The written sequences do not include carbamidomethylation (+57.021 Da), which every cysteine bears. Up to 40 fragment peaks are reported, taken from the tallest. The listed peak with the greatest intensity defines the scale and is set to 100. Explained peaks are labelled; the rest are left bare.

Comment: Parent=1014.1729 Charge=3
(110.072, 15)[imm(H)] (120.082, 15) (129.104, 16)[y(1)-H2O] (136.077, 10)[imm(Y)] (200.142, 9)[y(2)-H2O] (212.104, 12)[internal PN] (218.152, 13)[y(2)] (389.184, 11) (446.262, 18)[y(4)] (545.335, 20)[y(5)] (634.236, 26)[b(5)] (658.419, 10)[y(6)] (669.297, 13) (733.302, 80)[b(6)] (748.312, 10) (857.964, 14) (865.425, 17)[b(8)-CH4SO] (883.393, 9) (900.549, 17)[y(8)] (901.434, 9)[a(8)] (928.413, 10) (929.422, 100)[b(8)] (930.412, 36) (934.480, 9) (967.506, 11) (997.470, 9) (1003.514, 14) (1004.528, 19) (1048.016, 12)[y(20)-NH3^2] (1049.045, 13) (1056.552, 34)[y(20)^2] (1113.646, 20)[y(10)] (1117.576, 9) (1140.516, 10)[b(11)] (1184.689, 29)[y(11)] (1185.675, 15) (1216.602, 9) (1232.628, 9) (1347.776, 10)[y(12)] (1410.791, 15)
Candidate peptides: {"M(+15.99)ADHYVPVPGGPNNNNYANVELIVDIAK": 0.90}
Matched intensity: 66%
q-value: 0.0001
From protein: Acetyl-CoA carboxylase 2 (ACACB, O00763)
Protein positions: 313-340
Protein's organism: Homo sapiens
Precursor neutral mass: 3039.497 Da

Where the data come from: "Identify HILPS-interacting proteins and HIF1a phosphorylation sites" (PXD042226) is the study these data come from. This one is from Homo sapiens. The sample: material: RNA pull-down eluate; treatment: bait: biotinylated sense HILPS RNA. Protein digestion was performed with trypsin. For these measurements the instrument was Q Exactive and fragmentation was done by HCD.